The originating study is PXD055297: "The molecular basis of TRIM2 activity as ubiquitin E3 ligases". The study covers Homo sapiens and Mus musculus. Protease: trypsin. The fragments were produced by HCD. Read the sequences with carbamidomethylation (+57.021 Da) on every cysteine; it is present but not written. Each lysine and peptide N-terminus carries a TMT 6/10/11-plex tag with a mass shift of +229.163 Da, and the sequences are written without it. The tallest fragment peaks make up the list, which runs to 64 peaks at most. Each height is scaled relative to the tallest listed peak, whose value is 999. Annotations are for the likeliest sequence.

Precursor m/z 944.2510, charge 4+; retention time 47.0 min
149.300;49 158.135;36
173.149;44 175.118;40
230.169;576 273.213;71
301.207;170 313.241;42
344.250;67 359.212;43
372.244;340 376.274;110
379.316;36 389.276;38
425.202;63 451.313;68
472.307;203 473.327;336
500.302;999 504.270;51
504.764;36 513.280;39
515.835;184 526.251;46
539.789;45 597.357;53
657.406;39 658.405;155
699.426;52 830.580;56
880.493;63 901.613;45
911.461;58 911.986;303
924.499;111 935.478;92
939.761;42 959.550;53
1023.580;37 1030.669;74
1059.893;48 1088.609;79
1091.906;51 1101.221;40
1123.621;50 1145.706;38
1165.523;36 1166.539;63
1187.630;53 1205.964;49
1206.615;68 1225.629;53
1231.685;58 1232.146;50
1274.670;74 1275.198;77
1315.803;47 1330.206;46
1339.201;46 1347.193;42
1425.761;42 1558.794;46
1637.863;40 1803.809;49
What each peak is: y1 +K at 376.274 | y2 +P at 473.327 | y3 +K at 830.580 | y4 +A at 901.613 | y4(2+) at 451.313 | y5 +E at 1030.669 | y5(2+) at 515.835 | y6 +D at 1145.706 | y8 +AV at 1315.803 | y8(2+) at 658.405 | y12(2+) at 1023.580 | y14(2+) +AE at 1123.621 | y17(2+) +SSQ at 1274.670 | y18(2+) +E at 1339.201 | y24(3+) at 1091.906 | b1 +A at 301.207 | b2 +A at 372.244 | b3 +Q at 500.302 | b4 +P at 597.357 | b7 +PTE at 924.499 | b10 +TAE at 1225.629 | y18-H2O(2+) at 1330.206 | a1 at 273.213 | a2 at 344.250 | a3 at 472.307 | parent-NH3(4+) at 939.761 | internal PPTE at 425.202 | internal PPTET at 526.251 | whole tag at 230.169
Assignment: AAQPPTETAESSQAEEEKDAVDEAKPK at M+1
Chance of being right: 85%
PTMs: only the fixed ones | Formula: C150[13C]16H270N36[15N]4O58 | Calculated monoisotopic mass: 3771.9826 Da | Explained intensity: 68% | From protein: Neuromodulin (Gap43, P06837) | Location: 182-208 | Protein's organism: Mus musculus | Precursor neutral mass: 3772.975 Da (M+1 peak) | Stretches of unproven order: P5-E7, T8-A9, S11-Q13, A14-E15, E16-D19, A20-V21